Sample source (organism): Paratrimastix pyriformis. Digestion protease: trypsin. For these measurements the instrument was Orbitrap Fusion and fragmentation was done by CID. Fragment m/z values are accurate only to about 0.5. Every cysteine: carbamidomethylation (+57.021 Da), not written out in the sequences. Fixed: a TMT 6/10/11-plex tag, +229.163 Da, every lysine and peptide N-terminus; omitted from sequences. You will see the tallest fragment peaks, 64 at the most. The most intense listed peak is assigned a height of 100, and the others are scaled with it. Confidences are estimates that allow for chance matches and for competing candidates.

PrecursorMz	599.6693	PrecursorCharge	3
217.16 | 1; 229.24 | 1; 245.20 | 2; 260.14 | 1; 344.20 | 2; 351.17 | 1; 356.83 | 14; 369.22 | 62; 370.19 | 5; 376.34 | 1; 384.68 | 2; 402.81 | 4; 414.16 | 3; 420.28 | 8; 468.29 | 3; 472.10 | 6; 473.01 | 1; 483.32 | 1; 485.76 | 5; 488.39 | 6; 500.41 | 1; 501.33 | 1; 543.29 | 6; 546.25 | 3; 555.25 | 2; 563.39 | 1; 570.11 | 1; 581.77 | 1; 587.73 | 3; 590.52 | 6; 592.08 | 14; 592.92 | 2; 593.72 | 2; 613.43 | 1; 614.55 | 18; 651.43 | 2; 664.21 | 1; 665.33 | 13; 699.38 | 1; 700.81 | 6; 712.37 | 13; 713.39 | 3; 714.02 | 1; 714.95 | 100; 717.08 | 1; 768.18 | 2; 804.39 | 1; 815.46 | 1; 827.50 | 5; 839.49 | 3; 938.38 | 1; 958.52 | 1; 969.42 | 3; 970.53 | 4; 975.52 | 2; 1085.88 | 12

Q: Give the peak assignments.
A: 369.22 y3 +PPR; 468.29 y4 +V; 712.37 y6 +PF; 356.83 y6++; 827.50 y7 +D; 414.16 y7++; 958.52 y8 +M; 614.55 b4; 839.49 b7 +PGA; 420.28 b7++; 970.53 b8 +M; 485.76 b8++; 543.29 b9++ +D; 665.33 b11++ +PF; 714.95 b12++ +V; 592.08 b10++ or y11++; 370.19 y3 iso1; 713.39 y6 iso1

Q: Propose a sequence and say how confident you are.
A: {"AVTLPGAMDPFVPPR": "99%"}

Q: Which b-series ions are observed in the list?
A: b4, b7, b8, b9, b11 and b12.

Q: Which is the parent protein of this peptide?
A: Uncharacterized protein (PAPYR_5488, A0ABQ8UJX8), residues 103 to 117.

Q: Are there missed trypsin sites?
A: No site was missed.

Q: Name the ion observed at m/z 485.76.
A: m/z 485.76 = b8++; the first 8 residues (AVTLPGAM), charge 2+.